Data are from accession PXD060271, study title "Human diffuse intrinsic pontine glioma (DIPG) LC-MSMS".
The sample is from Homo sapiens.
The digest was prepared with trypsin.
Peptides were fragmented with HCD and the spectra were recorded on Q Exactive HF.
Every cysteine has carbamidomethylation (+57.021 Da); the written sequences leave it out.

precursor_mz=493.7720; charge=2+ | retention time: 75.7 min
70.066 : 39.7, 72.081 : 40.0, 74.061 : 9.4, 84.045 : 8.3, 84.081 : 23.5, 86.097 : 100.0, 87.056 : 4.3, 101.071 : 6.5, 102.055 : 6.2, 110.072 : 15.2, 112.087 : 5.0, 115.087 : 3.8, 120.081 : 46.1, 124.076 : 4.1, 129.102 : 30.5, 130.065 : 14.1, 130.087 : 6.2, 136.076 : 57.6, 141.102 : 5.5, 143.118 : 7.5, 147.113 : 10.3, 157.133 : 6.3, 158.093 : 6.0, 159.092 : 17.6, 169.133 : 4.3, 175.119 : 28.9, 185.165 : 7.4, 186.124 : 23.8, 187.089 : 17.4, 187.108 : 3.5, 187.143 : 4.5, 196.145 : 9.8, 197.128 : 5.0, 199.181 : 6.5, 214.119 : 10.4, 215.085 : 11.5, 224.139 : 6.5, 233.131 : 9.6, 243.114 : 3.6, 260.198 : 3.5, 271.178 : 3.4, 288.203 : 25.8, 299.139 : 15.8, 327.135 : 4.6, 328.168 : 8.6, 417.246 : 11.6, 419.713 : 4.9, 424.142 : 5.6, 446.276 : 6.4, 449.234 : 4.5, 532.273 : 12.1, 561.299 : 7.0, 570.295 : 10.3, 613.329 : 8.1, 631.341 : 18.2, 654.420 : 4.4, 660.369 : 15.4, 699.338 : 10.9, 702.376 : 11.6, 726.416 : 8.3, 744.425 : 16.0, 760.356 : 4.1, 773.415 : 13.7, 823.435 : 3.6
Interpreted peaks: nothing assigned
Assignment: no peptide assigned